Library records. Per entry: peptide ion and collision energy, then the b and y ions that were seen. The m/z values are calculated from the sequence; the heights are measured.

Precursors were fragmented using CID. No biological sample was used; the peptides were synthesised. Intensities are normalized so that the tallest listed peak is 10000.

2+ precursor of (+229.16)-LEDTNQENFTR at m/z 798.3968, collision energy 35
{276.167, 100} <y2>
{343.254, 1100} <b1>
{423.235, 200} <y3>
{472.297, 1899} <b2>
{537.278, 2700} <y4>
{587.324, 10000} <b3>
{666.321, 400} <y5>
{688.371, 600} <b4>
{802.414, 300} <b5>
{908.422, 500} <y7>
{930.473, 1000} <b6>
{1009.470, 9702} <y8>
{1059.516, 2900} <b7>
{1124.497, 2000} <y9>
{1173.558, 1000} <b8>
{1253.539, 1801} <y10>
{1320.627, 500} <b9>
{1421.675, 900} <b10>

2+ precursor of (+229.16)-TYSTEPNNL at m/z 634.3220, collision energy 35
{246.145, 100} <y2>
{457.241, 6899} <y4>
{494.281, 300} <b2>
{581.313, 300} <b3>
{586.283, 600} <y5>
{682.361, 500} <b4>
{687.331, 100} <y6>
{774.363, 200} <y7>
{811.404, 10000} <b5>
{1022.499, 500} <b7>

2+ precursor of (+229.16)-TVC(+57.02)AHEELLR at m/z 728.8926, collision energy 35
{288.203, 300} <y2>
{330.190, 100} <y5++>
{331.218, 1600} <b1>
{398.719, 100} <y6++>
{399.710, 1700} <b5++>
{401.287, 2300} <y3>
{430.286, 1400} <b2>
{464.231, 3201} <b6++>
{514.253, 1899} <y8++>
{528.753, 10000} <b7++>
{530.330, 3899} <y4>
{563.787, 600} <y9++>
{585.295, 5498} <b8++>
{590.317, 2000} <b3>
{641.837, 1100} <b9++>
{659.372, 1200} <y5>
{661.354, 2700} <b4>
{796.431, 1899} <y6>
{798.413, 2100} <b5>
{867.468, 1899} <y7>
{927.456, 3101} <b6>
{1027.499, 3401} <y8>
{1056.498, 2500} <b7>
{1126.567, 2800} <y9>
{1169.582, 1300} <b8>
{1282.666, 1899} <b9>

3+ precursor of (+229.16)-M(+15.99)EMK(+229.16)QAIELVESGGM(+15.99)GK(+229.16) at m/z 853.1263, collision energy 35
{376.276, 4092} <y1>
{377.206, 454} <b1>
{433.297, 1818} <y2>
{505.263, 1818} <y8++>
{561.805, 909} <y9++>
{580.333, 454} <y3>
{597.325, 3635} <b6++>
{626.326, 454} <y10++>
{637.354, 1818} <y4>
{653.867, 3181} <b7++>
{694.376, 4092} <y5>
{718.387, 3635} <y12++>
{774.930, 5000} <b9++>
{781.408, 4546} <y6>
{782.416, 1364} <y13++>
{824.464, 10000} <b10++>
{888.986, 9546} <b11++>
{910.450, 3635} <y7>
{932.502, 5454} <b12++>
{961.012, 2727} <b13++>
{989.523, 1364} <b14++>
{1009.519, 2273} <y8>
{1026.565, 1818} <y15++>
{1063.041, 2727} <b15++>
{1091.087, 1364} <y16++>
{1091.552, 2273} <b16++>
{1122.605, 1818} <y9>
{1193.642, 454} <b6>
{1251.645, 909} <y10>
{1364.729, 454} <y11>
{1548.853, 2273} <b9>

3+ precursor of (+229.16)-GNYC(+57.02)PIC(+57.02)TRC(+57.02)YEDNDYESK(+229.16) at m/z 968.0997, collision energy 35
{376.276, 500} <y1>
{401.235, 500} <b2>
{463.308, 2000} <y2>
{564.298, 700} <b3>
{592.350, 600} <y3>
{676.326, 800} <b9++>
{696.312, 900} <y9++>
{724.329, 2100} <b4>
{755.414, 6001} <y4>
{756.341, 2100} <b10++>
{821.381, 200} <b5>
{837.873, 400} <b11++>
{854.378, 300} <y11++>
{870.441, 600} <y5>
{902.394, 2600} <b12++>
{904.902, 800} <y12++>
{934.465, 1500} <b6>
{959.908, 2700} <b13++>
{984.484, 4299} <y6>
{1016.929, 500} <b14++>
{1041.459, 100} <y14++>
{1074.443, 10000} <b15++>
{1089.985, 1899} <y15++>
{1094.496, 600} <b7>
{1099.510, 1200} <y7>
{1155.974, 600} <b16++>
{1170.001, 900} <y16++>
{1195.544, 700} <b8>
{1220.496, 1899} <b17++>
{1228.553, 300} <y8>
{1251.532, 600} <y17++>
{1264.012, 500} <b18++>
{1308.554, 400} <y18++>
{1351.645, 200} <b9>
{1391.616, 300} <y9>
{1551.647, 300} <y10>
{1918.808, 300} <b13>

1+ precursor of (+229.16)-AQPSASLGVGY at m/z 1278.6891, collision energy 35
{429.266, 2300} <b2>
{526.319, 100} <b3>
{595.309, 200} <y6>
{613.351, 1100} <b4>
{666.346, 300} <y7>
{684.388, 2200} <b5>
{753.378, 800} <y8>
{771.420, 3201} <b6>
{850.430, 1600} <y9>
{884.504, 3799} <b7>
{941.525, 6699} <b8>
{978.489, 400} <y10>
{1040.594, 10000} <b9>
{1097.615, 3101} <b10>

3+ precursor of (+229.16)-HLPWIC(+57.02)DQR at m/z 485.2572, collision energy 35
{175.119, 200} <y1>
{240.660, 200} <b2++>
{289.187, 1700} <b3++>
{303.178, 6899} <y2>
{346.163, 1000} <y5++>
{367.229, 2800} <b1>
{382.226, 5601} <b4++>
{418.204, 700} <y3>
{438.768, 3201} <b5++>
{480.313, 2800} <b2>
{518.784, 600} <b6++>
{544.271, 800} <y8++>
{576.297, 10000} <b7++>
{577.366, 3301} <b3>
{578.235, 6802} <y4>
{640.326, 200} <b8++>
{691.319, 3301} <y5>
{763.445, 1300} <b4>
{876.529, 500} <b5>
{877.398, 1000} <y6>
{974.451, 200} <y7>

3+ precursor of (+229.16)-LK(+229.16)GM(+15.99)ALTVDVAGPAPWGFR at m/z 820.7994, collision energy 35
{379.209, 465} <y3>
{452.788, 233} <b4++>
{488.307, 465} <b5++>
{544.849, 1628} <b6++>
{586.796, 465} <y11++>
{595.373, 2325} <b7++>
{636.330, 1163} <y12++>
{644.907, 2094} <b8++>
{662.341, 1860} <y5>
{700.512, 233} <b2>
{702.420, 10000} <b9++>
{733.378, 698} <y6>
{743.396, 698} <y14++>
{751.954, 5581} <b10++>
{757.534, 465} <b3>
{778.915, 698} <y15++>
{787.473, 6514} <b11++>
{830.431, 3721} <y7>
{887.452, 6514} <y8>
{900.029, 698} <b14++>
{958.489, 5117} <y9>
{1041.595, 465} <b16++>
{1057.558, 2559} <y10>
{1059.572, 698} <y18++>
{1088.690, 233} <b6>
{1143.640, 698} <b18++>
{1172.585, 2325} <y11>
{1189.738, 698} <b7>
{1271.653, 698} <y12>
{1372.701, 698} <y13>
{1485.785, 465} <y14>

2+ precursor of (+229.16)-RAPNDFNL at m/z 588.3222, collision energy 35
{334.706, 400} <b4++>
{386.271, 300} <b1>
{392.219, 10000} <b5++>
{393.213, 2800} <y3>
{457.308, 500} <b2>
{465.753, 700} <b6++>
{508.240, 400} <y4>
{522.775, 2800} <b7++>
{554.361, 100} <b3>
{668.404, 100} <b4>
{719.336, 300} <y6>
{783.431, 400} <b5>
{790.373, 200} <y7>
{930.500, 200} <b6>

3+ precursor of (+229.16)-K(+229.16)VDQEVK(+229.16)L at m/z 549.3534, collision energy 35
{294.218, 300} <b1++>
{343.752, 300} <b2++>
{401.265, 10000} <b3++>
{465.295, 400} <b4++>
{489.360, 500} <y2>
{529.816, 900} <b5++>
{530.316, 600} <y7++>
{579.350, 600} <b6++>
{587.428, 200} <b1>
{588.428, 700} <y3>
{717.471, 300} <y4>
{801.523, 200} <b3>
{845.529, 2200} <y5>
{960.556, 200} <y6>
{1059.625, 100} <y7>

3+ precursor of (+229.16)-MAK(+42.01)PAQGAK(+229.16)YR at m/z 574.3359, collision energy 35
{175.119, 500} <y1>
{301.680, 2000} <b3++>
{338.182, 500} <y2>
{348.224, 200} <y3++>
{350.207, 800} <b4++>
{361.211, 2000} <b1>
{383.742, 700} <y4++>
{385.725, 500} <b5++>
{412.253, 1000} <y5++>
{432.248, 2000} <b2>
{449.755, 5698} <b6++>
{476.282, 700} <y6++>
{478.265, 1200} <b7++>
{511.801, 300} <y7++>
{513.784, 100} <b8++>
{560.327, 7900} <y8++>
{602.353, 10000} <b3>
{645.380, 3101} <y9++>
{680.899, 8198} <y10++>
{692.413, 3601} <b9++>
{695.440, 500} <y3>
{699.406, 200} <b4>
{766.477, 600} <y4>
{770.443, 2100} <b5>
{773.944, 3799} <b10++>
{823.499, 2000} <y5>
{898.502, 600} <b6>
{951.557, 700} <y6>
{955.523, 200} <b7>
{1022.594, 400} <y7>
{1026.560, 200} <b8>
{1119.647, 3401} <y8>

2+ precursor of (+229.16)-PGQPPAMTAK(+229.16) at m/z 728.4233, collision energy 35
{376.276, 1300} <y1>
{384.244, 1100} <b2>
{447.313, 600} <y2>
{472.775, 1000} <y7++>
{512.303, 6802} <b3>
{548.361, 700} <y3>
{609.356, 400} <b4>
{679.401, 700} <y4>
{706.409, 3201} <b5>
{750.438, 400} <y5>
{777.446, 400} <b6>
{847.491, 1300} <y6>
{908.486, 400} <b7>
{944.544, 10000} <y7>
{1009.534, 400} <b8>
{1072.602, 200} <y8>
{1080.571, 500} <b9>
{1129.624, 300} <y9>

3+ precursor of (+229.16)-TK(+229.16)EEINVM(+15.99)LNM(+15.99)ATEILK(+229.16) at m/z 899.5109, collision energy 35
{376.276, 8237} <y1>
{409.263, 588} <b3++>
{473.784, 2354} <b4++>
{489.360, 8237} <y2>
{530.326, 1765} <b5++>
{582.828, 588} <y8++>
{587.348, 3530} <b6++>
{602.444, 7061} <y3>
{636.882, 4707} <b7++>
{710.400, 8823} <b8++>
{712.888, 1765} <y10++>
{731.486, 4707} <y4>
{762.422, 2354} <y11++>
{766.942, 6470} <b9++>
{817.518, 1177} <b3>
{819.444, 1177} <y12++>
{823.963, 10000} <b10++>
{832.534, 7646} <y5>
{875.986, 1765} <y13++>
{903.571, 2354} <y6>
{932.999, 7061} <b12++>
{940.507, 588} <y14++>
{983.523, 2942} <b13++>
{1048.044, 7646} <b14++>
{1050.607, 2354} <y7>
{1059.645, 2354} <b5>
{1104.586, 4119} <b15++>
{1161.128, 9414} <b16++>
{1164.650, 3530} <y8>
{1173.688, 1765} <b6>
{1272.756, 2942} <b7>
{1277.734, 1765} <y9>
{1419.792, 1177} <b8>
{1424.769, 588} <y10>
{1532.876, 1177} <b9>

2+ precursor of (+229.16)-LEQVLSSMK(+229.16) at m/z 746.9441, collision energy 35
{343.254, 2900} <b1>
{376.276, 3501} <y1>
{472.297, 6201} <b2>
{507.316, 3000} <y2>
{594.348, 4500} <y3>
{600.355, 7500} <b3>
{681.380, 10000} <y4>
{699.424, 8599} <b4>
{794.464, 9800} <y5>
{812.508, 6001} <b5>
{893.533, 4399} <y6>
{899.540, 2900} <b6>
{986.572, 1300} <b7>
{1021.591, 5801} <y7>
{1117.612, 800} <b8>
{1150.634, 4800} <y8>